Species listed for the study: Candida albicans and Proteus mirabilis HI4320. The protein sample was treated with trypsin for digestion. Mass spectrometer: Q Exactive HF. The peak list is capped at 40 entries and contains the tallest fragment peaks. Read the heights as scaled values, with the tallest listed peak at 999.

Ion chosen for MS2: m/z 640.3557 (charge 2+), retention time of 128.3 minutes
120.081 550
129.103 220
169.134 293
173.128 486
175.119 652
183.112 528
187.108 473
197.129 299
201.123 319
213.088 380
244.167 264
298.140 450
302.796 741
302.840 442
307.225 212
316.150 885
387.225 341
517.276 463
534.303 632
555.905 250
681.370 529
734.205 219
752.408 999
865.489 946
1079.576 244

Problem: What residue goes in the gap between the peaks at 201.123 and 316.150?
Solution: The step is 115.027; aspartate (D) has residue mass 115.027 and matches it.

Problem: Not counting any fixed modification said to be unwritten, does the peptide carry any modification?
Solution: No modifications to list.

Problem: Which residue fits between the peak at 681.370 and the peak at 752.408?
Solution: Observed 71.038, residue mass 71.037, matched to alanine (A).

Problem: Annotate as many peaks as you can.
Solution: 175.12 [y1 +R] | 534.30 [y4 +PVY] | 681.37 [y5 +F] | 752.41 [y6 +A] | 865.49 [y7 +I] | 201.12 [b2 +IS] | 316.15 [b3 +D] | 517.28 [y4-NH3] | 183.11 [b2-H2O] | 298.14 [b3-H2O] | 173.13 [a2] | 169.13 [int(PV-CO)] | 197.13 [int(PV)] | 120.08 [Imm-F]

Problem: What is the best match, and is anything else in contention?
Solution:
  ISDVIAFPVYR (99%)

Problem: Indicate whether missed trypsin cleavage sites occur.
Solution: No.

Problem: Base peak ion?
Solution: m/z 752.408 is identified as y6, representing the last 6 residues (AFPVYR), charge 1+.

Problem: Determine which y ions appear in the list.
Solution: y1, y4, y5, y6 and y7.

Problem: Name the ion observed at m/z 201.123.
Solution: Peak m/z 201.123 -> b2: the first 2 residues (IS), charge 1+.